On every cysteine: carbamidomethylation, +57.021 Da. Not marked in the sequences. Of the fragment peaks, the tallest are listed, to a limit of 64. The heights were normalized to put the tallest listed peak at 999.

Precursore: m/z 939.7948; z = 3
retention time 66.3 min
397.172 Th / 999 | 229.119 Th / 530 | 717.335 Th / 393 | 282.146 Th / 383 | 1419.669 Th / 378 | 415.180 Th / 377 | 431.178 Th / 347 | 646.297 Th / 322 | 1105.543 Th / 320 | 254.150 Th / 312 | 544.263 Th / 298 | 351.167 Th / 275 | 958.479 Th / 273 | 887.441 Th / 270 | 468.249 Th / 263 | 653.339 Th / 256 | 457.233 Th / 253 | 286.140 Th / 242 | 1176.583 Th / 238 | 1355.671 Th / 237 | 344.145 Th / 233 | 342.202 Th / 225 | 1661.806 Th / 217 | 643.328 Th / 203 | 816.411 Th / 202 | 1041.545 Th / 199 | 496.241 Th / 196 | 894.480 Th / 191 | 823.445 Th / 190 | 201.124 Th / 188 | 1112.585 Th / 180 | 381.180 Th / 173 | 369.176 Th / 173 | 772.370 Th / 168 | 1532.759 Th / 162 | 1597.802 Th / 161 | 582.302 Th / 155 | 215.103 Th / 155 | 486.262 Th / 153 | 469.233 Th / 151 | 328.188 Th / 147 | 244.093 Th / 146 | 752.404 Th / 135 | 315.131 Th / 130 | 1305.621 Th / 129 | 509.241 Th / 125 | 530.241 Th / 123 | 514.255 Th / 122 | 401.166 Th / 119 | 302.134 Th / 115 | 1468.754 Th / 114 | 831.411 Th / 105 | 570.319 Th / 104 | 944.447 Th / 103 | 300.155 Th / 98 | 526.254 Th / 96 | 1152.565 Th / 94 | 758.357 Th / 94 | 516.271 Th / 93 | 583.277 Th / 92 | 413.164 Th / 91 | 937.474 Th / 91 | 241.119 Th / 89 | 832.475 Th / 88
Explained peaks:
381.18	y3 +SM(ox)K
509.24	y4 +Q
646.30	y5 +H
717.34	y6 +A
816.41	y7 +V
887.44	y8 +A
958.48	y9 +A
1105.54	y10 +F
1176.58	y11 +A
1305.62	y12 +E
1419.67	y13 +N
1532.76	y14 +I
1661.81	y15 +E
831.41	y15^2
937.47	y17^2 +LV
1152.57	y21^2
300.16	b3 +EGL
415.18	b4 +D
514.26	b5 +V
582.30	y5-CH4SO
653.34	y6-CH4SO
752.40	y7-CH4SO
823.45	y8-CH4SO
894.48	y9-CH4SO
1041.55	y10-CH4SO
544.26	y10-H2O^2
1112.59	y11-CH4SO
1355.67	y13-CH4SO
1468.75	y14-CH4SO
758.36	y14-NH3^2
1597.80	y15-CH4SO
282.15	b3-H2O
397.17	b4-H2O
496.24	b5-H2O
583.28	b6-H2O
201.12	internal LD-CO
215.10	internal DV
229.12	internal LD
244.09	internal NE
286.14	internal GLD
302.13	internal DVS
315.13	internal NEA
328.19	internal LDV
342.20	internal LDL
344.15	internal DLD
431.18	internal SDLD
457.23	internal DLDL
Suggested sequence: EGLDVSDLDLVEINEAFAAVAHQSM(ox)K
Confidence: 99%
Matched intensity: 80%
Bond coverage: 17 of 25
Neutral mass: 2816.363 Da
Residues whose order the peaks leave open: E1-L3, S6-D9, L10-V11, S24-K26

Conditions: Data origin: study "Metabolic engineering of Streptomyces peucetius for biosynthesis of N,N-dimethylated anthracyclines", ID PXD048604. The material is from Streptomyces peucetius subsp. caesius. The digesting enzyme was trypsin. Fragmentation was carried out by HCD, with Q Exactive HF as the instrument.